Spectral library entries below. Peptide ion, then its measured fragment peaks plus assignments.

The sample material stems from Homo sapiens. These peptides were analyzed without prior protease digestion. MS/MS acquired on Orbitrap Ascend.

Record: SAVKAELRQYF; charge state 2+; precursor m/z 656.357
<pre>
1311.705 | 100% parent
926.474 | 21% y7
1016.545 | 20%
129.102 | 20%
1054.570 | 19% y8
1101.635 | 15%
1129.629 | 11%
1293.693 | 8%
295.166 | 8%
1153.639 | 7% y9
988.538 | 7%
825.472 | 7%
903.457 | 6%
136.076 | 6% immonium Y
855.431 | 5% y6
726.394 | 5% y5
885.451 | 4%
575.286 | 4%
704.328 | 4%
832.421 | 4%
625.353 | 4%
426.308 | 4%
1146.628 | 4% b10
182.081 | 4%
787.404 | 3%
551.823 | 3%
1126.597 | 3%
987.522 | 3%
1149.575 | 3%
1182.608 | 3%
187.108 | 3%
1118.635 | 3% a10
1081.560 | 3%
173.129 | 3%
120.081 | 2% immonium F
971.527 | 2%
199.181 | 2%
1001.536 | 2%
654.421 | 2%
998.530 | 2%
165.055 | 2%
455.334 | 2%
624.858 | 2%
1084.615 | 2%
185.129 | 2%
131.082 | 2% a2
720.478 | 2%
775.366 | 2%
900.486 | 2%
966.538 | 2% b9-NH3
345.176 | 2%
157.134 | 2%
230.150 | 2% a3
888.446 | 2%
736.423 | 2%
476.219 | 1%
258.145 | 1% b3
646.851 | 1%
889.463 | 1%
721.357 | 1%
240.135 | 1% b3-H2O
757.438 | 1%
1111.616 | 1%
555.351 | 1%
</pre>
Conf.: near certain

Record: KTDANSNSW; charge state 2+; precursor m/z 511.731
<pre>
188.071 | 100%
129.102 | 47%
409.188 | 44%
818.367 | 38% b8
292.129 | 36% y2
502.282 | 36%
252.109 | 36%
605.269 | 34%
351.178 | 34%
959.421 | 32%
221.092 | 31%
667.450 | 28%
110.072 | 26%
502.727 | 24% parent-H2O 2+
159.092 | 23% immonium W
731.331 | 22% b7
534.233 | 21%
704.334 | 21%
422.215 | 19%
800.344 | 18% b8-H2O
120.081 | 17%
171.077 | 15%
376.153 | 14%
136.076 | 14%
714.309 | 14% b7-NH3
923.418 | 13%
471.215 | 13%
741.883 | 13%
187.108 | 12%
184.073 | 12%
893.494 | 12%
115.087 | 12%
394.165 | 12%
173.129 | 12%
503.292 | 12%
323.183 | 11%
467.223 | 11%
175.088 | 11%
138.056 | 10%
300.120 | 10%
237.135 | 10%
416.211 | 9% b4
242.151 | 9%
182.082 | 9%
202.083 | 9%
230.153 | 9% b2
318.127 | 9%
471.704 | 9%
189.088 | 9%
161.093 | 9%
246.125 | 9%
204.087 | 9%
238.590 | 8%
177.088 | 8%
116.071 | 8%
130.065 | 8%
126.055 | 8%
156.506 | 7%
143.082 | 7%
154.377 | 7%
480.719 | 5%
</pre>
Conf.: near certain